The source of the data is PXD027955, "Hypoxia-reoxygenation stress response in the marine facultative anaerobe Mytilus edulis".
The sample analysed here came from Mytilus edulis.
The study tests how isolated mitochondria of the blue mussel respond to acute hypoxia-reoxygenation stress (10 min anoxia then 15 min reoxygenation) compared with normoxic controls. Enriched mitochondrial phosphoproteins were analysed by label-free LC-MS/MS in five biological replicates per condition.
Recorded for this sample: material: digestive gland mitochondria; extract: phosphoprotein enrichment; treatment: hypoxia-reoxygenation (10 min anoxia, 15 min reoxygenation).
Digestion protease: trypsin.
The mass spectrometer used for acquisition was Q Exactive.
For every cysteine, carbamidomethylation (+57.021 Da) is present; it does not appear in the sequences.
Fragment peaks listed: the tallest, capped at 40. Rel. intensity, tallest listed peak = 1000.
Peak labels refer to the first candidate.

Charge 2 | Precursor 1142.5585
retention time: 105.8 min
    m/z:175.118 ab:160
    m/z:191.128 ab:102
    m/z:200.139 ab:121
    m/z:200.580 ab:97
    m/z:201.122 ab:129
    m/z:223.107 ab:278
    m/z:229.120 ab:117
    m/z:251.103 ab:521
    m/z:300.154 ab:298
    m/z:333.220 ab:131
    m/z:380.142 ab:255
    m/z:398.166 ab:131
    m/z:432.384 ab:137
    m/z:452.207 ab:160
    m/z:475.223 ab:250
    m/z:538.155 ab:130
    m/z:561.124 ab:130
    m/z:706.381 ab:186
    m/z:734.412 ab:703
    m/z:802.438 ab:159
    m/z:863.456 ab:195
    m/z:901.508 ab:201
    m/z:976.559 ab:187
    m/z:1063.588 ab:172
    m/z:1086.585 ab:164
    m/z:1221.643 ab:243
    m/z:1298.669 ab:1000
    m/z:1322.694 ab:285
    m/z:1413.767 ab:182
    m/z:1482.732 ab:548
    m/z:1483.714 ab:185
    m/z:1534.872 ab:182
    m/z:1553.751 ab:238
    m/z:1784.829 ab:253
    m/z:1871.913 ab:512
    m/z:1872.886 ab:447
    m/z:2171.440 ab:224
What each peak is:
175.118  y1+
201.122  a2+
223.107  int. SY-CO
229.120  b2+
251.103  int. SY
300.154  b3+
734.412  y6+
863.456  y7+
976.559  y8+
1063.588  y9+
1221.643  y11+
1322.694  y12+
1482.732  y13+
1553.751  y14+
1784.829  y17+
1871.913  y18+
Top hit: DIALSSGSACTSASLEPSYVLR
Probability: 99%
Could also be: none
Molecular formula: C96H158N26O36S
Precursor mass error: -1.2 ppm
Bonds covered: 13 of 21
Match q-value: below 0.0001
Protein match: cysteine desulfurase (MEDL_41806, A0A8S3T4Y5)
Location: 374-395
Stretches of unproven order: D1-I2, S6-S8, S12-A13, P17-L21